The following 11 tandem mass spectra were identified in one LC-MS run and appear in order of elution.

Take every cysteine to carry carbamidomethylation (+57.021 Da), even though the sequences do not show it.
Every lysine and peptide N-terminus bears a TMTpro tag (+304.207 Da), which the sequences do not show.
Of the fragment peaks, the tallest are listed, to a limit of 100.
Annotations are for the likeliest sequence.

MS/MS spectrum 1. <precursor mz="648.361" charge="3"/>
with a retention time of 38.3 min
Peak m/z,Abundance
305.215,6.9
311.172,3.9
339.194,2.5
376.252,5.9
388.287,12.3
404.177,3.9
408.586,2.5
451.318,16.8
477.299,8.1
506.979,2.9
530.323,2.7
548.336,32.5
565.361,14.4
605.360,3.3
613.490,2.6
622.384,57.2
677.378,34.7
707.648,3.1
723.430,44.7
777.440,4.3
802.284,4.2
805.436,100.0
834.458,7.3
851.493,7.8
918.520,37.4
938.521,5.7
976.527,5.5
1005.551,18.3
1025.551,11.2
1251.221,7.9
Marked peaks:
305.22	tag ion
376.25	b1
404.18	int(SSQT)
451.32	y1
477.30	b2
530.32	b3-H2O
548.34	b3
565.36	y2
605.36	y3-NH3
622.38	y3
677.38	b4
723.43	y4
777.44	a5
805.44	b5
834.46	y5-NH3
851.49	y5
918.52	b6
938.52	y6
1005.55	b7
1025.55	y7
Candidate sequences: {"ATAEQISSQTGNK": 0.99}
Chemical formula: C69[13C]14H141N19[15N]4O29; Explained intensity: 90%; Order not fixed by the main ion series: none

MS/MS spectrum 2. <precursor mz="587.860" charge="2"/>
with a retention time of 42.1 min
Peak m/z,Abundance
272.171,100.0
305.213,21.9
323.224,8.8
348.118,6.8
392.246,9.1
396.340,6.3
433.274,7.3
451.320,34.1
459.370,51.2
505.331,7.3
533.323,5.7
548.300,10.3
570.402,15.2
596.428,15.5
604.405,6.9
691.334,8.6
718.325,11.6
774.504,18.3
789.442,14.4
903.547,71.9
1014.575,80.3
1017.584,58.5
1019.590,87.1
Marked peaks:
272.17	y2
305.21	tag ion
392.25	b1
505.33	b2
774.50	b5
903.55	b6
Candidate sequences: {"SIVAVEPR": 0.98}
Chemical formula: C46[13C]7H92N12[15N]2O15; Explained intensity: 35%; Order not fixed by the main ion series: V3-V5, P7-R8

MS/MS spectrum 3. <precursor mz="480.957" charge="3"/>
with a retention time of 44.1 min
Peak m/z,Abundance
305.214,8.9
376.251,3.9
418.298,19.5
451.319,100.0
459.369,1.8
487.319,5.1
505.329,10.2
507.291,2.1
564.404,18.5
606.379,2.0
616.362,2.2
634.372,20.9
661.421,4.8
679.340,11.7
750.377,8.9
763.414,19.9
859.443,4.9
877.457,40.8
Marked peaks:
305.21	tag ion
418.30	b1
451.32	y1
487.32	b2-H2O
505.33	b2
564.40	y2
606.38	a3
616.36	b3-H2O
634.37	b3
661.42	y3-NH3
763.41	b4
859.44	b5-H2O
877.46	b5
Candidate sequences: {"ISEENIK": 0.99}
Chemical formula: C51[13C]14H111N11[15N]4O20; Explained intensity: 90%; Order not fixed by the main ion series: none

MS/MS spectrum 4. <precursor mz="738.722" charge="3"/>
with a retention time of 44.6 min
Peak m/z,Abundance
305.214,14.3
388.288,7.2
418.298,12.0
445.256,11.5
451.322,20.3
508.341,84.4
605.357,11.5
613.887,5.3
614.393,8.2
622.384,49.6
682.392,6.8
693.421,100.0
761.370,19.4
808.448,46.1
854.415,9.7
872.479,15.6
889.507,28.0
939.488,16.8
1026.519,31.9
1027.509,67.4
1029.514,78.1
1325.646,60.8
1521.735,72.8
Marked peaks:
305.21	tag ion
418.30	b1
445.26	b5++
451.32	y1
508.34	y2
605.36	y3-NH3
614.39	b3-NH3
622.38	y3
693.42	y4
761.37	b11++
808.45	y5
872.48	b5-NH3
889.51	b5
939.49	y6
1026.52	y7
1325.65	y10
1521.74	b11
Candidate sequences: {"LGREEPAMSMDANGK": 0.99}
Chemical formula: C80[13C]14H158N22[15N]4O30S2; Explained intensity: 78%; Order not fixed by the main ion series: G2-E5, P6-M8

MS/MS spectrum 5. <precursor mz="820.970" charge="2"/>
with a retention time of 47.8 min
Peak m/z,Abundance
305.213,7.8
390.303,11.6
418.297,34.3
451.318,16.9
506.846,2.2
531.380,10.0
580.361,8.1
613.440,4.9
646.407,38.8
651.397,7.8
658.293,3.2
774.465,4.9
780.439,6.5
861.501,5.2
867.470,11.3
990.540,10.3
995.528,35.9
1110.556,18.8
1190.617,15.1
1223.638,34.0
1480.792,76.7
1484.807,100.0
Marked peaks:
305.21	tag ion
390.30	a1
418.30	b1
451.32	y1
531.38	b2
580.36	y2
646.41	b3
651.40	y3
774.47	b4
780.44	y4
861.50	b5
867.47	y5
990.54	b6
995.53	y6
1110.56	y7
1190.62	b8
1223.64	y8
Candidate sequences: {"ILDQSEAEK": 0.99}
Chemical formula: C59[13C]14H123N13[15N]4O24; Explained intensity: 60%; Order not fixed by the main ion series: none

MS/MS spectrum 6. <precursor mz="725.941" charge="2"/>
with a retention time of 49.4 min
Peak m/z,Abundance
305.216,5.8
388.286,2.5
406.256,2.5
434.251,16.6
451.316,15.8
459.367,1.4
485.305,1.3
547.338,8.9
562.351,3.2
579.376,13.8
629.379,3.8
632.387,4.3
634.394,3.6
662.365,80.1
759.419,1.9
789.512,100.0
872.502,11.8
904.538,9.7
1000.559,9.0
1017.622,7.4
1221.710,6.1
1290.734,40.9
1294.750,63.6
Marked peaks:
406.26	a1
434.25	b1
451.32	y1
547.34	b2
562.35	y2-NH3
579.38	y2
662.37	b3
759.42	b4
789.51	y4
872.50	b5
904.54	y5
1000.56	b6
1017.62	y6
Candidate sequences: {"ELDPIQK": 0.99}
Chemical formula: C53[13C]14H113N11[15N]4O19; Explained intensity: 68%; Order not fixed by the main ion series: none

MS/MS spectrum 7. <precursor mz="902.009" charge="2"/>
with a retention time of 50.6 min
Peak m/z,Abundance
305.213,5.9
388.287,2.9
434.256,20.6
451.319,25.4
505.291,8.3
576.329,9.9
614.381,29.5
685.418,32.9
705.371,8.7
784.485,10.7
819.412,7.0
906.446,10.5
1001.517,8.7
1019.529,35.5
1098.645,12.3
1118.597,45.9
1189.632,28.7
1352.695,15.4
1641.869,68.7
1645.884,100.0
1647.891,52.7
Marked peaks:
305.21	tag ion
434.26	b1
451.32	y1
505.29	b2
576.33	b3
614.38	y2
685.42	y3
705.37	b4
784.49	y4
819.41	b5
906.45	b6
1001.52	b7-H2O
1019.53	b7
1098.65	y7
1118.60	b8
1189.63	b9
1352.70	b10
Candidate sequences: {"EAAENSLVAYK": 0.99}
Chemical formula: C68[13C]14H133N15[15N]4O25; Explained intensity: 58%; Order not fixed by the main ion series: none

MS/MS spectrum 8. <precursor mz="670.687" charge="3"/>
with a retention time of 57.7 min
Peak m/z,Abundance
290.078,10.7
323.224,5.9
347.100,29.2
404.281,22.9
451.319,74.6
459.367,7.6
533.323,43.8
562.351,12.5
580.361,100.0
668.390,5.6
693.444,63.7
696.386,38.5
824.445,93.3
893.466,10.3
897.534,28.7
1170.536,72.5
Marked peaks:
290.08	int(CE)
347.10	int(CEG)
404.28	b1
451.32	y1
533.32	b2
562.35	y2-H2O
580.36	y2
668.39	a3
693.44	y3
696.39	b3
824.45	b4
897.53	y5
1170.54	b7
Candidate sequences: {"VEYQCEGFLEK": 0.99}
Chemical formula: C78[13C]14H142N16[15N]4O27S; Explained intensity: 96%; Order not fixed by the main ion series: C5-E6

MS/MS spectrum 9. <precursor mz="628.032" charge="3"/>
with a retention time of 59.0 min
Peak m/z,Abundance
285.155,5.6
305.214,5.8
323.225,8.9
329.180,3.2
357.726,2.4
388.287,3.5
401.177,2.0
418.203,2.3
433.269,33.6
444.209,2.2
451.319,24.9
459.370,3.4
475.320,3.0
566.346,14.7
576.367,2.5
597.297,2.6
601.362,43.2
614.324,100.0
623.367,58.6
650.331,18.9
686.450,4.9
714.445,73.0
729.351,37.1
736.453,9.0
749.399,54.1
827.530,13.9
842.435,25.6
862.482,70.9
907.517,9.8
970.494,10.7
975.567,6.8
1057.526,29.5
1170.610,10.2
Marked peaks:
285.16	int(IGN)
305.21	tag ion
451.32	y1
566.35	y2
623.37	y3
650.33	b3
736.45	y4
749.40	b4
862.48	b5
907.52	y6
975.57	b6
Candidate sequences: {"ESEVLIGNLGDK": 0.99}
Chemical formula: C70[13C]14H142N16[15N]4O27; Explained intensity: 40%; Order not fixed by the main ion series: E1-E3, G7-N8

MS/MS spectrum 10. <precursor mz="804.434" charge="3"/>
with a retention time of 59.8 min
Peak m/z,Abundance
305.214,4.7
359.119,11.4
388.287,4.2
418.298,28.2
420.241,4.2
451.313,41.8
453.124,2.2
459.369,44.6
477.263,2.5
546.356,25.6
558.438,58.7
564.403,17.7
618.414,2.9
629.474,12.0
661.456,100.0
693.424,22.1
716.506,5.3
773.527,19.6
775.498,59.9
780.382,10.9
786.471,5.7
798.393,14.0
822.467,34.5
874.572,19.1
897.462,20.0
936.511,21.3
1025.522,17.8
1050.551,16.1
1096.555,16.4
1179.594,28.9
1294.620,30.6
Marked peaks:
305.21	tag ion
359.12	int(NED)
418.30	b1
546.36	b2
564.40	y2
661.46	y3
693.42	b3
775.50	y4
822.47	b4
874.57	y5
936.51	b5
1050.55	b6
1179.59	b7
1294.62	b8
Candidate sequences: {"IQFENNEDQDVNPLK": 0.90}
Chemical formula: C93[13C]14H169N23[15N]4O35; Explained intensity: 60%; Order not fixed by the main ion series: Q9-D10, L14-K15

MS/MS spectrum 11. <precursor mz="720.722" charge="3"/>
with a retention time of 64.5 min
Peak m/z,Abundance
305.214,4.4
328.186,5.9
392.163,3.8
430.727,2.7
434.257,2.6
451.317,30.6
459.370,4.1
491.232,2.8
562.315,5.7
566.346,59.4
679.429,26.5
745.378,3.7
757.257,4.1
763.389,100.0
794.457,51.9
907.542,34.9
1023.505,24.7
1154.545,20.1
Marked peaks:
305.21	tag ion
328.19	int(VLD)
392.16	int(PYM)
434.26	b1
451.32	y1
491.23	int(PYMV)
562.32	b2
566.35	y2
679.43	y3
745.38	b4-H2O
763.39	b4
794.46	y4
907.54	y5
1023.51	b6
1154.55	b7
Candidate sequences: {"EQSNPYMVLDIDK": 0.99}
Chemical formula: C83[13C]14H156N18[15N]4O30S; Explained intensity: 97%; Order not fixed by the main ion series: S3-N4, P5-Y6

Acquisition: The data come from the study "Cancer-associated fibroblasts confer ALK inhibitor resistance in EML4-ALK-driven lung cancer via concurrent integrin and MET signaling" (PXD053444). The sample was taken from Homo sapiens. Experimental condition: run type: fraction series; extract: whole proteome (no phospho-enrichment); tmt channels: vehicle (DMSO) or ALK inhibitor (AL1), monoculture or coculture with fibroblasts, 4 replicates each; fraction: 12. Enzyme: trypsin. Spectra were acquired on Q Exactive.